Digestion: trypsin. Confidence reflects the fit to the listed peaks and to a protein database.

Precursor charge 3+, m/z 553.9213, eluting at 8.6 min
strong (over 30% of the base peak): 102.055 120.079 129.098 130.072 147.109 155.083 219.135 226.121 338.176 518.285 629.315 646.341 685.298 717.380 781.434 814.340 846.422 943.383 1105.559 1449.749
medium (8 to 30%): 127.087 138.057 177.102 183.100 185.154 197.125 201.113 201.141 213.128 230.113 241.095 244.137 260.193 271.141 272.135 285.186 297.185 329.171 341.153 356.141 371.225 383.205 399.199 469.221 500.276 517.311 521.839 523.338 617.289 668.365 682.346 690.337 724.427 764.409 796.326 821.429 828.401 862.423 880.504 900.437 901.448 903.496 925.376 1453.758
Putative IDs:
- LSHMSEEEAQEELK | 99%
Mods: none
Monoisotopic mass: 1658.7458 Da
Mass error: -2.2 ppm
Matched intensity: 33%
Bond coverage: 7 of 13
Precursor neutral mass: 1658.742 Da
Order taken from the database: L1-M4, S5-E6, L13-K14
What each peak is:
ion	m/z
imm(E)	102.055
y2	260.193
internal SHM	356.141
y3-H2O	371.225
b4	469.221
y4-H2O	500.276
y4	518.285
y5-NH3	629.315
y5	646.341
b6	685.298
y6	717.380
b7-H2O	796.326
b7	814.340
y7-H2O	828.401
y7	846.422
b8-H2O	925.376
b8	943.383